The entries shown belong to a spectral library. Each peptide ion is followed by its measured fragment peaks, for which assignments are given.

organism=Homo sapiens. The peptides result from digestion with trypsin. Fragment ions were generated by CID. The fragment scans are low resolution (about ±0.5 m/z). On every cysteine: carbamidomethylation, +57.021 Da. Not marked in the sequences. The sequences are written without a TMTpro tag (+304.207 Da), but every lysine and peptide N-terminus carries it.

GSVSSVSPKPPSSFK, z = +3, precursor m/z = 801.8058
449.24 <6.1> <b2> / 451.28 <7.8> <y1> / 461.22 <5.8> / 483.74 <14.9> <y6(2+)>
484.31 <7.5> / 530.35 <7.3> <b3-H2O> / 548.38 <7.9> <b3> / 569.32 <4.2>
598.38 <7.9> <y2> / 608.37 <5.4> / 609.38 <13.7> / 617.28 <3.9> <b4-H2O>
635.35 <6.5> <b4> / 682.46 <16.9> / 685.39 <7.0> <y3> / 686.39 <5.4>
704.38 <6.0> <b5-H2O> / 705.38 <8.3> / 705.85 <4.1> / 718.87 <5.3>
719.38 <100.0> <b9(2+)> / 719.96 <45.2> / 722.41 <12.1> <b5> / 747.99 <7.6>
748.44 <59.2> <y8(2+)> / 748.94 <21.0> / 749.53 <6.2> / 769.88 <18.2>
770.47 <5.0> / 773.39 <4.0> / 783.48 <11.3> / 786.67 <4.7>
791.90 <27.3> <y9(2+)> / 792.36 <5.3> / 792.82 <10.0> / 793.32 <3.8>
821.46 <15.5> <b6> / 822.48 <4.8> <b6 13C> / 859.89 <5.0> / 869.46 <9.6> <y5>
890.45 <7.6> <b7-H2O> / 908.46 <32.9> <b7> / 909.46 <8.6> <b7 13C> / 928.42 <5.1> <y12(2+)>
948.56 <4.9> <y6-H2O> / 966.58 <96.4> <y6> / 967.53 <35.5> <y6 13C> / 968.43 <5.6>
1050.03 <4.6> / 1087.57 <9.3> / 1088.07 <7.1> / 1121.59 <11.1>
1122.12 <14.9> / 1122.60 <21.3> / 1123.06 <11.1> / 1123.59 <18.9>
1124.09 <30.1> / 1124.58 <33.8> / 1125.07 <39.6> / 1125.59 <18.9>
1126.08 <4.6> / 1437.84 <9.4> <b9> / 1438.75 <6.9> <b9 13C> / 1582.79 <4.8> <y9>
Est. probability: 0.99

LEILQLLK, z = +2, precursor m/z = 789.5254
341.16 <7.8> / 359.24 <2.7> / 386.21 <2.2> / 404.23 <1.9>
418.23 <5.5> <b1> / 451.32 <18.7> <y1> / 452.32 <2.1> <y1 13C> / 547.30 <17.9> <b2>
548.35 <100.0> / 548.93 <2.6> / 549.38 <12.8> / 553.38 <15.5>
564.36 <11.0> <y2> / 627.21 <2.5> / 660.42 <11.9> <b3> / 661.46 <18.8>
662.39 <4.1> / 677.48 <10.4> <y3> / 678.41 <2.1> <y3 13C> / 683.30 <6.0>
683.75 <3.9> / 739.86 <8.1> / 740.37 <5.3> / 747.38 <2.0>
770.95 <2.0> / 771.42 <4.3> / 772.56 <2.0> / 773.46 <10.2> <b4>
774.35 <2.8> <b4 13C> / 780.45 <6.1> <p-H2O(2+)> / 780.93 <3.3> / 796.98 <6.2>
805.42 <3.5> <y4> / 852.97 <2.0> / 853.42 <86.3> / 853.96 <54.3>
854.61 <4.1> / 855.02 <2.7> / 882.46 <5.4> / 888.59 <4.5>
899.10 <3.0> / 899.52 <8.7> / 901.52 <17.7> <b5> / 902.48 <3.0> <b5 13C>
909.39 <6.4> / 909.97 <54.0> / 910.54 <41.5> / 911.49 <3.3>
918.59 <9.5> <y5> / 1014.64 <13.1> <b6> / 1015.67 <3.3> <b6 13C> / 1031.75 <6.0> <y6>
1127.73 <9.9> <b7> / 1160.66 <7.3> <y7> / 1161.68 <2.3> <y7 13C> / 1348.85 <2.6>
1416.92 <2.1> / 1417.87 <5.9> / 1418.81 <4.1> / 1419.85 <1.9>
1420.90 <6.0> / 1421.91 <6.6> / 1422.86 <10.0> / 1423.89 <9.8>
Est. probability: 0.95

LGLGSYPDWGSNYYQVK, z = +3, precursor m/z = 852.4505
418.30 <10.6> <b1> / 451.27 <71.5> <y1> / 452.26 <11.8> <y1 13C> / 550.39 <41.6> <y2>
551.35 <12.5> <y2 13C> / 588.33 <8.8> <b3> / 639.72 <9.9> / 675.26 <14.5>
675.79 <7.6> <b10(2+)> / 678.44 <31.2> <y3> / 679.49 <14.3> <y3 13C> / 732.43 <21.2> <b5>
766.80 <31.5> / 767.32 <15.3> <b12-H2O(2+)> / 767.92 <9.3> / 775.78 <26.3>
776.40 <20.5> <b12(2+)> / 794.41 <9.0> / 802.29 <8.2> / 807.78 <7.8>
816.36 <48.7> / 816.96 <41.3> / 820.40 <14.6> / 825.33 <7.0>
825.78 <7.8> / 830.89 <19.3> / 831.41 <33.0> <y11(2+)> / 831.90 <6.8>
835.37 <7.2> / 840.58 <11.3> / 841.01 <16.1> / 841.51 <48.4> <y4>
842.48 <15.3> <y4 13C> / 857.87 <8.3> / 858.38 <15.5> <b13(2+)> / 858.95 <6.8>
877.45 <10.5> <b6-H2O> / 889.42 <14.1> / 890.42 <13.1> / 895.50 <65.3> <b6>
896.47 <30.2> <b6 13C> / 897.47 <7.8> / 907.43 <67.1> / 908.41 <21.1>
939.39 <9.2> / 939.89 <12.2> <b14(2+)> / 940.39 <7.4> / 1003.89 <8.1> <b15(2+)>
1004.50 <8.8> <y5> / 1006.54 <12.1> / 1044.47 <8.5> / 1052.95 <31.1>
1053.47 <100.0> <b16(2+)> / 1054.05 <54.7> / 1068.96 <23.5> / 1069.47 <20.4> <y16(2+)>
1070.04 <8.0> / 1107.59 <14.5> <b8> / 1111.42 <7.3> / 1112.41 <9.6>
1207.50 <7.3> / 1293.59 <13.0> <b9> / 1294.62 <14.0> / 1649.71 <12.9>
Est. probability: 0.99

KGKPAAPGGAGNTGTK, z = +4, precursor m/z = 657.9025
346.67 <10.6> / 409.57 <17.0> / 451.31 <52.6> <y1> / 465.73 <24.2>
489.27 <80.7> / 489.77 <32.5> / 552.30 <38.2> <y2> / 559.70 <12.8>
573.27 <10.5> / 573.85 <20.2> / 582.28 <35.1> <y10(2+)> / 583.36 <84.1>
591.40 <11.3> <y3-H2O> / 602.22 <20.7> / 602.71 <18.9> <b11(3+)> / 609.35 <97.5> <y3>
610.33 <20.8> <y3 13C> / 613.83 <25.8> <b3(2+)> / 614.36 <12.8> / 631.14 <14.3>
636.90 <16.3> / 637.24 <32.5> / 637.76 <21.4> / 640.36 <100.0>
640.82 <50.1> / 642.51 <28.4> / 642.92 <17.8> / 643.27 <18.2>
648.94 <99.5> / 649.40 <48.2> / 674.08 <51.6> / 674.52 <36.1>
693.00 <34.4> / 693.44 <34.8> / 697.96 <14.6> <b5(2+)> / 710.45 <30.5> <y4>
721.06 <14.0> / 726.67 <25.6> / 727.17 <27.8> / 732.93 <10.5>
733.41 <61.4> <b6(2+)> / 733.96 <34.7> / 812.49 <10.3> / 817.25 <14.9>
817.72 <17.8> / 818.21 <21.1> / 818.75 <24.2> / 819.26 <46.0>
819.89 <49.2> / 823.11 <14.3> / 823.50 <33.7> / 823.92 <27.8>
824.45 <28.1> / 824.81 <38.8> / 825.14 <59.2> / 825.44 <48.4>
825.90 <45.6> / 874.52 <22.0> <b10(2+)> / 881.49 <18.0> <y6> / 903.02 <22.5> <b11(2+)>
903.65 <17.1> / 959.96 <19.9> <b12(2+)> / 960.53 <15.3> / 1163.59 <17.2> <y10>
Est. probability: 0.99

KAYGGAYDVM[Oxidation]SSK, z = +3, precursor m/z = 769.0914
451.33 <3.2> <y1> / 486.29 <2.3> / 538.33 <3.5> <y2> / 578.83 <3.1>
579.31 <2.2> / 625.43 <6.5> <y3> / 626.37 <2.9> <y3 13C> / 646.82 <1.3>
656.37 <1.3> / 660.33 <3.5> / 660.83 <3.5> / 708.46 <6.0>
709.34 <2.5> / 715.85 <1.4> / 717.88 <19.9> <b8(2+)> / 718.38 <16.4>
718.97 <5.4> / 720.37 <2.8> / 726.43 <1.8> / 736.62 <4.1>
737.36 <5.5> / 741.36 <1.6> / 741.74 <1.7> / 742.15 <3.4>
742.67 <2.1> / 748.07 <100.0> / 749.18 <2.1> / 751.45 <5.9>
752.45 <1.7> / 753.34 <2.2> / 753.88 <1.7> / 754.90 <1.9>
757.44 <1.3> / 760.61 <2.5> / 807.50 <2.9> / 808.46 <1.6>
808.91 <1.7> / 809.40 <1.5> / 840.92 <3.3> / 841.55 <5.5>
871.52 <5.1> <y5> / 872.43 <2.8> <y5 13C> / 884.96 <1.4> / 928.48 <1.2>
986.46 <2.5> <y6> / 1039.01 <1.5> / 1041.00 <2.0> / 1041.49 <2.2>
1042.04 <1.8> / 1042.50 <1.7> / 1043.03 <2.3> / 1043.54 <3.8>
1044.06 <5.9> / 1044.55 <3.5> / 1045.07 <2.4> / 1073.02 <3.4>
1073.51 <4.2> / 1074.04 <3.6> / 1074.55 <4.3> / 1075.03 <4.6>
1075.52 <6.4> / 1076.03 <9.3> / 1076.52 <7.2> / 1077.02 <3.4>
Est. probability: 0.99